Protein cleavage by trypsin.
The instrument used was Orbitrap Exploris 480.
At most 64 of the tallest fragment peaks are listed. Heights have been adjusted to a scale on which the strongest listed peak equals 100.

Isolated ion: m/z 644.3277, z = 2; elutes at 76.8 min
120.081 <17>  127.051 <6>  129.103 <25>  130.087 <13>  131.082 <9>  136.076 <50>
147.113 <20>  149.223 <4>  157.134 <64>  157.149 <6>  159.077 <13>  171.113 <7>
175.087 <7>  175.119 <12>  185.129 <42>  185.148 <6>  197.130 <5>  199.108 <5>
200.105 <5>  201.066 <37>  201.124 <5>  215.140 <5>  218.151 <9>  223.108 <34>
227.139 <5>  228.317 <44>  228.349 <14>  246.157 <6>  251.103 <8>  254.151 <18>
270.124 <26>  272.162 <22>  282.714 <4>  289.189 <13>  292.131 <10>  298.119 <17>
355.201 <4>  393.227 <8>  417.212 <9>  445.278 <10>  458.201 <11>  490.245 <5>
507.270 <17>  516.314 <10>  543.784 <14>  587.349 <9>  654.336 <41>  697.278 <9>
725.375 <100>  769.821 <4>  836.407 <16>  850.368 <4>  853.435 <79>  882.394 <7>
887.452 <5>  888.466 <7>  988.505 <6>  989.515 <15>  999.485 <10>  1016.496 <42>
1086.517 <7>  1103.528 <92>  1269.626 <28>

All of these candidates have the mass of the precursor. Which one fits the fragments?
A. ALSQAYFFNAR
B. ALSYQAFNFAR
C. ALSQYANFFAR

Choice B, ALSYQAFNFAR. Number of matched b and y ions: 8 for A, 11 for B and 9 for C.

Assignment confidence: firm
Marked peaks: {"y1 +R": 175.119, "y2 +A": 246.157, "y3 +F": 393.227, "y4 +N": 507.270, "y5 +F": 654.336, "y6 +A": 725.375, "y7 +Q": 853.435, "y8 +Y": 1016.496, "y9 +S": 1103.528, "b2 +AL": 185.129, "b3 +S": 272.162, "y4-NH3": 490.245, "y7-NH3": 836.407, "b3-H2O": 254.151, "b4-H2O": 417.212, "a2": 157.134, "QA internal": 200.105, "LS internal": 201.124, "SY-CO internal": 223.108, "SY internal": 251.103, "YQ internal": 292.131, "F immonium": 120.081, "Y immonium": 136.076}